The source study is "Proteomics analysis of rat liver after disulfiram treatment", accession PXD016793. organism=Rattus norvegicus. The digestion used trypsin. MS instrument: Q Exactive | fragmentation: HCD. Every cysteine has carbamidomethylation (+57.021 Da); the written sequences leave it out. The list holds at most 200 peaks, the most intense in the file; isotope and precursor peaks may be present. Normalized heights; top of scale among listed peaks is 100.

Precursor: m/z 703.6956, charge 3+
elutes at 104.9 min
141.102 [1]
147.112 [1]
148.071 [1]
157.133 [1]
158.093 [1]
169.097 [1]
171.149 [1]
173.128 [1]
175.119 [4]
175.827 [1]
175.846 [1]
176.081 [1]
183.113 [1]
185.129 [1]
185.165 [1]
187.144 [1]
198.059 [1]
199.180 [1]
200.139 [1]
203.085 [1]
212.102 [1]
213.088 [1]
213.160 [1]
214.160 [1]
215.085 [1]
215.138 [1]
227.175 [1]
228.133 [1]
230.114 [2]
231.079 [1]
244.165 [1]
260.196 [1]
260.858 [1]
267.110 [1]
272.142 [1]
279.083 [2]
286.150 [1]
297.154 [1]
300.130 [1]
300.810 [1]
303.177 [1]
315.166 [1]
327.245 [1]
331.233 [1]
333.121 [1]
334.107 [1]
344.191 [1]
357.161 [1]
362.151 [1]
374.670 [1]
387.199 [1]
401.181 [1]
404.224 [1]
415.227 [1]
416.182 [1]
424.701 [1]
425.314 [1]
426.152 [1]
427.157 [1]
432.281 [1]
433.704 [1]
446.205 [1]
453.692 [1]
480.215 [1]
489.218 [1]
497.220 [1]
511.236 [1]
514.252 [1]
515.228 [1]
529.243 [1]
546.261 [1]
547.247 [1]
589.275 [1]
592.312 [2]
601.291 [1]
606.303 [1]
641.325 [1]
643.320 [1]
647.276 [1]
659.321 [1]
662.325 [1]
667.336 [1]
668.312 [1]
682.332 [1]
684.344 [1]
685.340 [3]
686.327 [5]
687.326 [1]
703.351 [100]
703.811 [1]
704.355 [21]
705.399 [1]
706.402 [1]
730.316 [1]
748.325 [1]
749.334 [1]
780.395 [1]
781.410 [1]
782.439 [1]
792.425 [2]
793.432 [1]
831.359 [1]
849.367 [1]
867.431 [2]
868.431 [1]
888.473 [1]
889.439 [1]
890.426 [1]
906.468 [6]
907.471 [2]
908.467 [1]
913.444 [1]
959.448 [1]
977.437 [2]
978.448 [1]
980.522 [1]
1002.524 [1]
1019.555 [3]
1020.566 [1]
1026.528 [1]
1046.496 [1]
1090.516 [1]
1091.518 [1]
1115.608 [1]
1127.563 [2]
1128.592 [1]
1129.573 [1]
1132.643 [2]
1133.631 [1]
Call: KAGGTGEM[Oxidation]TQLLNSLCTAIK
Confidence: high, 99%
Modifications: oxidation on M8; Formula: C87H153N25O31S2; Calculated mass: 2108.0606 Da; Error: +2.1 ppm; Intensity explained: 19%; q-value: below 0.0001; Organism: Rattus norvegicus
Ions assigned: y1 +K at 147.112 | y2 +I at 260.196 | y3 +A at 331.233 | y4 +T at 432.281 | y5 +C at 592.312 | y6 +L at 705.399 | y7 +S at 792.425 | y8 +N at 906.468 | y9 +L at 1019.555 | y10 +L at 1132.643 | b2 +KA at 200.139 | b5 +GGT at 415.227 | b7 +GE at 601.291 | b8 +M[Oxidation] at 748.325 | b8(2+) at 374.670 | b9 +T at 849.367 | b10 +Q at 977.437 | b10(2+) at 489.218 | b11 +L at 1090.516 | b13(2+) +LN at 659.321 | y6-H2O(2+) at 344.191 | y8-NH3 at 889.439 | y9-NH3 at 1002.524 | y10-NH3 at 1115.608 | b2-NH3 at 183.113 | b4-NH3 at 297.154 | b8-H2O at 730.316 | b9-H2O at 831.359 | b9-H2O(2+) at 416.182 | b10-H2O(2+) at 480.215 | int LNS at 315.166 | int CTA at 333.121 | int GEM[Oxidation] at 334.107 | int LCTA at 446.205 | y6 isotope at 706.402 | b8 isotope at 749.334 | y7 isotope at 793.432 | y8 isotope at 907.471 | y8 2nd isotope at 908.467 | b10 isotope at 978.448 | y9 isotope at 1020.566 | b11 isotope at 1091.518